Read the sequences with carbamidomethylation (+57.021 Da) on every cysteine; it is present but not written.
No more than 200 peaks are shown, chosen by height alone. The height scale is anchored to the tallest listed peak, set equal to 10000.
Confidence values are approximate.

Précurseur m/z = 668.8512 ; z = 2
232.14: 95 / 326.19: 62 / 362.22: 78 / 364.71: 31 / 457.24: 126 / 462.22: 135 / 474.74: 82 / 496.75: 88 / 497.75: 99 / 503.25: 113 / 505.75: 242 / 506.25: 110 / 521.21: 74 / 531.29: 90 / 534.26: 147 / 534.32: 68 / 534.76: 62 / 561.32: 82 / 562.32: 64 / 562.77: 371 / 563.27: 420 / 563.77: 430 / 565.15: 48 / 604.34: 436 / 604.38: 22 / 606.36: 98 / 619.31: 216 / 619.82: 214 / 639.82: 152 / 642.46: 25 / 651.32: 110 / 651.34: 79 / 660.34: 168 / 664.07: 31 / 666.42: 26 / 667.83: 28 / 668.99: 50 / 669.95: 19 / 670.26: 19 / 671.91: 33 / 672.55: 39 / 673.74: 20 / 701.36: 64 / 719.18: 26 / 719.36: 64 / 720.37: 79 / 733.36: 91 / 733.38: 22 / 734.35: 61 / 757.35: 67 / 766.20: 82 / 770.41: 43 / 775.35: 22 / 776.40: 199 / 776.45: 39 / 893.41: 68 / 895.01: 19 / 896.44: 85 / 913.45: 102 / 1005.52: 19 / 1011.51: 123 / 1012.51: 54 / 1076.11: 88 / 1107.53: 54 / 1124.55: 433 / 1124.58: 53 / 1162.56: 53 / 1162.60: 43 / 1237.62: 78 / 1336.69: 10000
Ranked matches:
* VIGGPHGDTGLTGR (confidence 0.99)
Modifications: none
Molecular formula: C56H93N19O19
Calculated monoisotopic mass: 1335.6895 Da
Mass error: -1.2 ppm
Share of listed intensity explained: 84%
Cleavages seen: 10 of 13
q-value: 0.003
Protein match: S-adenosylmethionine synthase (metK, A5FJU1)
Taxon: Flavobacterium johnsoniae
Precursor neutral mass: 1335.688 Da
Specificity: one end was not made by the enzyme
Peak assignments:
232.14: y2
457.24: y9²⁺
496.75: y10-H2O²⁺
505.75: y10²⁺
506.25: y10²⁺+i
534.26: y11²⁺
534.76: y11²⁺+i
561.32: b6
562.32: b6+i
562.77: y12²⁺
563.27: y12²⁺+i
563.77: y12²⁺+2i
604.34: y6
619.31: y13²⁺
660.34: precursor-NH3²⁺
701.36: y7-H2O
719.36: y7
733.36: b8
776.40: y8
896.44: y9-NH3
913.45: y9
1107.53: y12-NH3
1124.55: y12
1162.60: b13
1237.62: y13
1336.69: precursor

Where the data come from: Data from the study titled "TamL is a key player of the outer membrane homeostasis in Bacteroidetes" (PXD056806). Material from Flavobacterium johnsoniae was analysed. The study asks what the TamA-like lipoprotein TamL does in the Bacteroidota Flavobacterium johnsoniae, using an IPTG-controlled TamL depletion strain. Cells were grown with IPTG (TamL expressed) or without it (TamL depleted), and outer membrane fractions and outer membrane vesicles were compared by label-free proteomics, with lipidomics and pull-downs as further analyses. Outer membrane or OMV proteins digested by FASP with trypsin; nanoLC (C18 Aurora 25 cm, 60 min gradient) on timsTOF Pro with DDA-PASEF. Recorded for this sample: medium: CYE medium. Digestion protease: trypsin. Acquisition was done on timsTOF Pro.